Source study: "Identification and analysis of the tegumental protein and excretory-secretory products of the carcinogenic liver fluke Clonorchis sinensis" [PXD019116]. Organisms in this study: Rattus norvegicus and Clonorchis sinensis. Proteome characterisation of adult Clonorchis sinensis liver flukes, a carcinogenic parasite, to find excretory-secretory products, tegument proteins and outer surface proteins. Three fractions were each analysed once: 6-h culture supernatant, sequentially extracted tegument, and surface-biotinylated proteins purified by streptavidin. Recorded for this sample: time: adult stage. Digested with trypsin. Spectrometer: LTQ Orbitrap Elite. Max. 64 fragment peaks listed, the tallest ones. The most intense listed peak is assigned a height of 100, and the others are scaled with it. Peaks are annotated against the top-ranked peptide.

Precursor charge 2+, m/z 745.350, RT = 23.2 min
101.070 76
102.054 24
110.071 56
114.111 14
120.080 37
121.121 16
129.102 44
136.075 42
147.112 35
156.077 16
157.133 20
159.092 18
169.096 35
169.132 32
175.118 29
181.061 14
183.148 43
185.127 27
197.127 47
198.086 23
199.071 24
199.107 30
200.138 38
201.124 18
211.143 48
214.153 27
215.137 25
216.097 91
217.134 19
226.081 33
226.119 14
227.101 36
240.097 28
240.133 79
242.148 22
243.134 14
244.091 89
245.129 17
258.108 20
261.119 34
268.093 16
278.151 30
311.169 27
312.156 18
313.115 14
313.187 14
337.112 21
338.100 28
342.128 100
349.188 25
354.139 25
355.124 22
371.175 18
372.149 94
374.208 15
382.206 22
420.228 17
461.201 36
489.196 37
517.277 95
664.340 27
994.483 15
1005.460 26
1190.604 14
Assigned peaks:
  101.07 imm Q
  102.05 imm E
  120.08 imm F
  129.10 y1-H2O
  147.11 y1
  216.10 a2
  226.08 b2-H2O
  240.13 PAA internal
  244.09 b2
  278.15 y2
  342.13 PED internal
  349.19 y3
  354.14 b3-H2O
  355.12 b3-NH3
  371.18 PAAM internal
  372.15 b3
  420.23 y4
  489.20 PEDF internal
  517.28 y5
  664.34 y6
  1005.46 y9
Top hit: NEQLPEDFPAAMK
ID confidence: 99%
Next best: n/a
Calculated monoisotopic mass: 1488.6919 Da; Explained intensity: 49%; Bonds covered: 9 of 12; Precursor neutral mass: 1488.685 Da; Specificity: one end was not made by the enzyme; Residues the ladder does not order: N1-E2, P5-D7